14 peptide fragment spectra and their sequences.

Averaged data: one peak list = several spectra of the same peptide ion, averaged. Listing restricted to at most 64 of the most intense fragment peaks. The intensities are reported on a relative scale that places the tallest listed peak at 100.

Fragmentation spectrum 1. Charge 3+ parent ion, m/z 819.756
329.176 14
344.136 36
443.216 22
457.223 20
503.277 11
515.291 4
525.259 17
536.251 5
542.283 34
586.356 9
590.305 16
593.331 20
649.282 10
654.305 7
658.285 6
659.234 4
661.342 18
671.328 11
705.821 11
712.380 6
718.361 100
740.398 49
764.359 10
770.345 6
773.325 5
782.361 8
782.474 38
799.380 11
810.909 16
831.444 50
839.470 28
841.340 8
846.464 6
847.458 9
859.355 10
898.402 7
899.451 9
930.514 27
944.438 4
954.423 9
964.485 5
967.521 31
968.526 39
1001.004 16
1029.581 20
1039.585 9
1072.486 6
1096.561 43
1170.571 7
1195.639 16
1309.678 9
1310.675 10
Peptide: DLDLPSEQGC(cam)LSIVVLGASGDLAK (90%)
Mods: carbamidomethylation on C10; Intensity explained: 39%; Cleavages seen: 11 of 23; Residues whose order the peaks leave open: D1-D3, P5-E7, G9-I13, G20-K24
Marked peaks: internal-LGAS (329.176), b3 (344.136), b4 (457.223), y5 (503.277), y11 2+ (515.291), y6 (590.305), internal-PSEQGC(cam) (659.234), y7 (661.342), y8 (718.361), b7 (770.345), y9 (831.444), b8 (898.402), y10 (930.514), y20 2+ (1001.004), y11 (1029.581)

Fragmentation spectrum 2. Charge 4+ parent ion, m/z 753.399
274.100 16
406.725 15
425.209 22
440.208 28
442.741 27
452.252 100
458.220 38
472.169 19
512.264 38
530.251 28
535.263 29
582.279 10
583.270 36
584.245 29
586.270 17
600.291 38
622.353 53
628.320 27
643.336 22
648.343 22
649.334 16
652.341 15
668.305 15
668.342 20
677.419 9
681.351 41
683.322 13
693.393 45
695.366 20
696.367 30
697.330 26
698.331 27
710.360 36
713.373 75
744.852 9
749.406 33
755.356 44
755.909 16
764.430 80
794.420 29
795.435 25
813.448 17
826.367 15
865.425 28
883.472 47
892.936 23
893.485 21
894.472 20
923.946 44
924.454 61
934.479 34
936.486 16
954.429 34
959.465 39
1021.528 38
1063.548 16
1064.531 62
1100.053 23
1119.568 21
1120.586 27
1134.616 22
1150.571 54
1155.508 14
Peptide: ALSADLAAVAPIAPDEELLEQEAAGIPAHK (90%)
Mods: none; Intensity explained: 49%; Cleavages seen: 12 of 29; Residues whose order the peaks leave open: A1-D5, L6-A8, P11-I12, P14-L19, Q21-E22, G25-I26, P27-K30
Marked peaks: internal-SAD (274.100), b5-H2O (440.208), y4 (452.252), b5 (458.220), internal-PDEEL (584.245), y6 (622.353), y7 (693.393), b8-H2O (695.366), internal-PDEELL (697.330), b8 (713.373), y8 (764.430), b9-H2O (794.420), b9-H2O M+1 (795.435), b10 (883.472), y17 2+ (923.946), y17 2+ M+1 (924.454), y18 2+ (959.465), y10 (1021.528), y20 2+ (1064.531), y21 2+ (1100.053), y11 (1150.571)

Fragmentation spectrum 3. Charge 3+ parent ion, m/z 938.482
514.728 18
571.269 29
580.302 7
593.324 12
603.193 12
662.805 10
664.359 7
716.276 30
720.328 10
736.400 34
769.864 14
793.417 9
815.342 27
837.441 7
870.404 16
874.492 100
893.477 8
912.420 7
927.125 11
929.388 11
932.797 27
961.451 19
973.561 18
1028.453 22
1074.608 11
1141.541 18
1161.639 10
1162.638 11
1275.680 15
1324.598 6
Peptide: C(cam)C(cam)PNAIVNVISNPVNSTVPIAAEVFK (99%)
Mods: carbamidomethylation on C1 and carbamidomethylation on C2; Intensity explained: 72%; Cleavages seen: 15 of 25; Residues whose order the peaks leave open: C1-A5, P13-V14, P19-I20, A22-K26
Marked peaks: y5 (593.324), b5 (603.193), y6 (664.359), b6 (716.276), y14 2+ (736.400), y15 2+ (793.417), b7 (815.342), y8 (874.492), y17 2+ (893.477), b8 (929.388), parent-NH3 3+ (932.797), y9 (973.561), b9 (1028.453), y10 (1074.608), b10 (1141.541), y11 (1161.639), y11 M+1 (1162.638), y12 (1275.680), b12-H2O (1324.598)

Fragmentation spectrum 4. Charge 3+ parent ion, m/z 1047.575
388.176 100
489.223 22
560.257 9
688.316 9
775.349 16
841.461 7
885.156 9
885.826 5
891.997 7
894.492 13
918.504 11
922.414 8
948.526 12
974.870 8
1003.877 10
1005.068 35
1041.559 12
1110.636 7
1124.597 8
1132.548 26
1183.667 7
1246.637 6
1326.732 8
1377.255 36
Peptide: AGVPVTGVNVPVVGGHAGITILPLFSQATPASN (90%)
Mods: none; Intensity explained: 82%; Cleavages seen: 10 of 32; Residues whose order the peaks leave open: A1-V10, P11-I19, T20-I21, P23-L24, P30-N33
Marked peaks: y4 (388.176), y5 (489.223), y6 (560.257), y7 (688.316), y8 (775.349), b19 2+ (841.461), b10 (894.492), y9 (922.414), b21 2+ (948.526), b22 2+ (1005.068), parent-H2O 3+ (1041.559), y11 (1132.548), b25 2+ (1183.667), b28 2+ (1326.732), b29 2+ (1377.255)

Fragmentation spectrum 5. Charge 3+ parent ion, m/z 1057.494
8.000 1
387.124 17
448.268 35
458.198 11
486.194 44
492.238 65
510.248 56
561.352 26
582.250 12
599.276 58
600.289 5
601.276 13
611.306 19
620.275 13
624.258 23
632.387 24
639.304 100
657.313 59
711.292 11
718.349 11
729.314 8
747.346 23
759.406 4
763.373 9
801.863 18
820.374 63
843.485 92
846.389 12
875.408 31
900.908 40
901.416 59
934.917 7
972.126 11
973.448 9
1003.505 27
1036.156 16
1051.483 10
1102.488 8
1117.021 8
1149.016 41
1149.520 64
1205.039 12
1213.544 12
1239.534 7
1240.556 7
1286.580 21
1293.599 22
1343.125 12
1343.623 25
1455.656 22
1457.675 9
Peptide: C(cam)PEVLFQPSMIGMEAAGIHETTYNSIM(ox)K (90%)
Mods: carbamidomethylation on C1 and oxidation on M27; Intensity explained: 29%; Cleavages seen: 8 of 27; Residues whose order the peaks leave open: C1-E3, F6-Q7, P8-I11, G12-I18, T21-K28
Marked peaks: b3 (387.124), a4 (458.198), b4 (486.194), b5 (599.276), b5 M+1 (600.289), y10 2+ (620.275), y17 2+ (934.917), y8 (973.448), parent-CH4SO 3+ (1036.156), parent-H2O 3+ (1051.483), y9 (1102.488), y21-CH4SO 2+ (1117.021), y21 2+ (1149.016), y21 2+ M+1 (1149.520), y10 (1239.534), y10 M+1 (1240.556), y23 2+ (1286.580), y24 2+ (1343.125), y24 2+ M+1 (1343.623)

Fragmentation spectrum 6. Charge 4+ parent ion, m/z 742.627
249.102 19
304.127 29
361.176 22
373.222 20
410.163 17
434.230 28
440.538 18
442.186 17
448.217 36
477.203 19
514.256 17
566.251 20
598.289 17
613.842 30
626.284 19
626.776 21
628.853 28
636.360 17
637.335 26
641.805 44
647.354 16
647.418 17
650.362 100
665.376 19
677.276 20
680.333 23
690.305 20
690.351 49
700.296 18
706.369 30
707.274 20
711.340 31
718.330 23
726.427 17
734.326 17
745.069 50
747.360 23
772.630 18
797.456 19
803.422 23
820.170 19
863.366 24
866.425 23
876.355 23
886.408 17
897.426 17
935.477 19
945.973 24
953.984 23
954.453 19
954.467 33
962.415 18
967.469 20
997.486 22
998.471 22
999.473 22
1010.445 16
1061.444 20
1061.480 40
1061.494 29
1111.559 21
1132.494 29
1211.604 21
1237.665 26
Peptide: ALAEEGYEVVLVNSNPATIMTDPGLAHR (90%)
Mods: none; Intensity explained: 27%; Cleavages seen: 13 of 27; Residues whose order the peaks leave open: A1-E5, G6-Y7, V12-S14, T18-I19, T21-D22, P23-R28
Marked peaks: b5 (514.256), y12 2+ (641.805), y6 (650.362), y13 2+ (690.351), b7 (734.326), y14 2+ (747.360), b8 (863.366), y8 (866.425), y17 2+ (897.426), y18 2+ (953.984), b9 (962.415), y9 (997.486), b10 (1061.494), y11 (1211.604)

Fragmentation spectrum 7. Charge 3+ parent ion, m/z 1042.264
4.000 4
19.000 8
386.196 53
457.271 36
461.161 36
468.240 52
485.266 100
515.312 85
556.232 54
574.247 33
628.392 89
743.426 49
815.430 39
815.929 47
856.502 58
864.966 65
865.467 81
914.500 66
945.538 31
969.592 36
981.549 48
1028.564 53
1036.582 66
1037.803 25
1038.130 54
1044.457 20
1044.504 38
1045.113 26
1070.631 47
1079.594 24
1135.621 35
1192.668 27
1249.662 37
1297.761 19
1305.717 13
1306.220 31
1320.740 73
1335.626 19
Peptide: AISNVPIHLSIYSPHVVNLTLIDLPGLTK (90%)
Mods: none; Intensity explained: 71%; Cleavages seen: 12 of 28; Residues whose order the peaks leave open: A1-N4, P6-L9, S10-H15, N18-L19, P25-K29
Marked peaks: b4 (386.196), a5 (457.271), b5-NH3 (468.240), b5 (485.266), y5 (515.312), y6 (628.392), y7 (743.426), b15 2+ (815.430), b15 2+ M+1 (815.929), y8 (856.502), b16 2+ (864.966), b16 2+ M+1 (865.467), b17 2+ (914.500), b9 (945.538), y9 (969.592), y18-H2O 2+ (981.549), parent-NH3 3+ (1036.582), y10 (1070.631), y12 (1297.761), b24 2+ (1305.717), b24 2+ M+1 (1306.220), y24 2+ (1320.740)

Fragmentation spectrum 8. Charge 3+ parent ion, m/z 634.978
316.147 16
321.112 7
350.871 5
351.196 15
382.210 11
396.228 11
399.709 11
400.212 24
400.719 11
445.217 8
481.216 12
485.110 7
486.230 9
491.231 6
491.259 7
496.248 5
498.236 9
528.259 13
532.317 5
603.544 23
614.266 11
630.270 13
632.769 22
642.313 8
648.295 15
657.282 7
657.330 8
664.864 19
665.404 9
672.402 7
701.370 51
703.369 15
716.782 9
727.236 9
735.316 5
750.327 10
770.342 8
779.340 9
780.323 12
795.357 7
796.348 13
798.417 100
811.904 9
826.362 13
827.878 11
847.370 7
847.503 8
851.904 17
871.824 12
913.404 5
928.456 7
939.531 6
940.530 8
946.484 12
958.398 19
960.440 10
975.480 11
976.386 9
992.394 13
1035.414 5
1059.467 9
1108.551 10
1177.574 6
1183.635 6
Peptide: DQIGSFFYFPPLGMQR (90%)
Mods: none; Intensity explained: 33%; Cleavages seen: 6 of 15; Residues whose order the peaks leave open: D1-F6, P11-L12, G13-R16
Marked peaks: y6 2+ (351.196), y7 2+ (399.709), y4 (491.231), internal-PPLGM (496.248), b6-H2O (630.270), b6 (648.295), y6 (701.370), b7 (795.357), y7 (798.417), y8-NH3 (928.456), b8 (958.398), y9 (1108.551)

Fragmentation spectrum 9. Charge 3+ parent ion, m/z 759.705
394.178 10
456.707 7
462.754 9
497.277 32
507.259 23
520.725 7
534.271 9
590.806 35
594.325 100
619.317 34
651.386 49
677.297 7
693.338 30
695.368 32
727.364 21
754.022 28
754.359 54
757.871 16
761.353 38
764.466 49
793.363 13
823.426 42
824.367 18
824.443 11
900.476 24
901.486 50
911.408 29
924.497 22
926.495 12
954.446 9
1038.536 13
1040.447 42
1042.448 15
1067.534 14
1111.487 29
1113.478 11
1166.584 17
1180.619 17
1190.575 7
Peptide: ALRPGGVLC(cam)NQAESMWLHTH (99%)
Mods: carbamidomethylation on C9; Intensity explained: 50%; Cleavages seen: 11 of 19; Residues whose order the peaks leave open: A1-V7, H18-H20
Marked peaks: y3 (394.178), b9 2+ (462.754), y4 (507.259), y8 2+ (520.725), b12 2+ (619.317), b7 (651.386), y11 2+ (677.297), y5 (693.338), b14 2+ (727.364), parent-NH3 3+ (754.022), parent-NH3 3+ M+1 (754.359), b8 (764.466), y6 (824.367), y7 (911.408), b9 (924.497), b10 (1038.536), y8 (1040.447), y9 (1111.487), b11 (1166.584)

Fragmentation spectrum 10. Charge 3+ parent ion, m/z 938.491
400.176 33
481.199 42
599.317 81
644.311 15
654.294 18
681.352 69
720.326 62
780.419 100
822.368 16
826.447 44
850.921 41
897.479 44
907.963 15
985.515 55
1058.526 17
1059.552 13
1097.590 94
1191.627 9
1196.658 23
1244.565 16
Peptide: ANVDPALVQEVYFGNVLSANLGQAPAR (90%)
Mods: none; Intensity explained: 62%; Cleavages seen: 8 of 26; Residues whose order the peaks leave open: A1-D4, P5-L7, Q9-N15, L17-S18, N20-L21, G22-R27
Marked peaks: b4 (400.176), y6 (599.317), b7 (681.352), b8 (780.419), y8 (826.447), y9 (897.479), y20-NH3 2+ (1058.526), y11 (1097.590), y12 (1196.658)

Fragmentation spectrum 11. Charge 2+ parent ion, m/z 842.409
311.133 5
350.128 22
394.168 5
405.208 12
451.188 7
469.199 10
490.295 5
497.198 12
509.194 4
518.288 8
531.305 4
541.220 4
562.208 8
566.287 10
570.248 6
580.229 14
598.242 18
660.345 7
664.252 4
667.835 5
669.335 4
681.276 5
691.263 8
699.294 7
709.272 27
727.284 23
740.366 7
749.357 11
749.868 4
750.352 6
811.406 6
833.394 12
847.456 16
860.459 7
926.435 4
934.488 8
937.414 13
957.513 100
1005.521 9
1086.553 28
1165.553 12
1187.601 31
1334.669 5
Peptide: ADYFTEPSIEELAAK (99%)
Mods: none; Intensity explained: 71%; Cleavages seen: 8 of 14; Residues whose order the peaks leave open: A1-D2, S8-I9, E11-K15
Marked peaks: internal-YF (311.133), b3 (350.128), a4 (469.199), b4 (497.198), y5 (531.305), internal-YFTE (541.220), a5 (570.248), b5-H2O (580.229), b5 (598.242), y6 (660.345), y12 2+ (667.835), internal-PSIEEL (669.335), a6 (699.294), b6-H2O (709.272), b6 (727.284), y13-H2O 2+ (740.366), y13 2+ (749.357), y13 2+ M+1 (749.868), parent-H2O 2+ (833.394), y8 (860.459), y9 (957.513), y10 (1086.553), y11 (1187.601), y12 (1334.669)

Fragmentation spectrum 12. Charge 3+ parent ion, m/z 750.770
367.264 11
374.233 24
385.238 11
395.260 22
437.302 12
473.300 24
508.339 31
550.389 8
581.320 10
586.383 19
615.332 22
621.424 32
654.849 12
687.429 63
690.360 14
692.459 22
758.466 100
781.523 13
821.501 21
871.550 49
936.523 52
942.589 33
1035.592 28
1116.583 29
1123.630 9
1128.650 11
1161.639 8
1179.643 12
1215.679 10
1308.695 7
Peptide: APLLIIAEDVSGEALATLVINK (99%)
Mods: none; Intensity explained: 85%; Cleavages seen: 16 of 21; Residues whose order the peaks leave open: A1-L4, I20-K22
Marked peaks: a4 (367.264), y3 (374.233), internal-ATLV (385.238), b4 (395.260), internal-PLLI (437.302), y4 (473.300), b5 (508.339), internal-PLLII (550.389), y5 (586.383), b6 (621.424), y6 (687.429), b7 (692.459), y7 (758.466), b8 (821.501), y8 (871.550), b9 (936.523), y9 (942.589), b10 (1035.592), y11 (1128.650), b12-H2O (1161.639), b12 (1179.643), y12 (1215.679), b13 (1308.695)

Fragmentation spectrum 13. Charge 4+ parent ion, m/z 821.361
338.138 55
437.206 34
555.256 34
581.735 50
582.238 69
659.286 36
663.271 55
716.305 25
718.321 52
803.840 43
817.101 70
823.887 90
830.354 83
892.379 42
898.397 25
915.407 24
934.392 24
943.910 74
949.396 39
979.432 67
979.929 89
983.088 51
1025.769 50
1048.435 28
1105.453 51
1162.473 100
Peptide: AHEVGDERPYYGGGGGGLGGAYGGGGSEYGHEGR (90%)
Mods: none; Intensity explained: 81%; Cleavages seen: 14 of 33; Residues whose order the peaks leave open: A1-E3, G5-Y11, L18-G19, S27-E28, G30-R34
Marked peaks: b3 (338.138), b4 (437.206), y5 (555.256), y12 2+ (581.735), y12 2+ M+1 (582.238), b11 2+ (659.286), y13 2+ (663.271), b13 2+ (716.305), y6 (718.321), y17-NH3 2+ (803.840), parent-NH3 4+ (817.101), b17 2+ (830.354), b19 2+ (915.407), y8 (934.392), b20 2+ (943.910), y30 3+ (949.396), b21 2+ (979.432), b21 2+ M+1 (979.929), y10 (1048.435), y11 (1105.453), y12 (1162.473)

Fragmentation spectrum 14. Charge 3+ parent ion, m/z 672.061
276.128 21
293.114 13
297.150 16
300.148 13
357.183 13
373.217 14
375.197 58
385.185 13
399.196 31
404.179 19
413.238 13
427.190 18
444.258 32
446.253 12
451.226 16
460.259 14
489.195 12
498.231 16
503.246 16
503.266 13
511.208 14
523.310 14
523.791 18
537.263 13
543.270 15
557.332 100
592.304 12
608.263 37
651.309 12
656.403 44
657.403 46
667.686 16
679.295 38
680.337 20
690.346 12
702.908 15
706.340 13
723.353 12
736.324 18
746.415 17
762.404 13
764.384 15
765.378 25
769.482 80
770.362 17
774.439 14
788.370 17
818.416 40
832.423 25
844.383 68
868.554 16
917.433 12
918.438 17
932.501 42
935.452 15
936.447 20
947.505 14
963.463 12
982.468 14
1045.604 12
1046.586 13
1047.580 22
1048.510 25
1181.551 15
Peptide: AQPILSPGDGPIVLVLAPTR (99%)
Mods: none; Intensity explained: 29%; Cleavages seen: 10 of 19; Residues whose order the peaks leave open: A1-P3, P7-G10, P11-I12, P18-R20
Marked peaks: b3 (297.150), y3 (373.217), y4 (444.258), b5 (523.310), internal-PGDGPI (537.263), y5 (557.332), y6 (656.403), b7-NH3 (690.346), y14 2+ (702.908), y15 2+ (746.415), y7 (769.482), y8 (868.554), b10-H2O (918.438), b10 (936.447)

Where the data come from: The sample was taken from Zea mays. Fragment ions were generated by CID.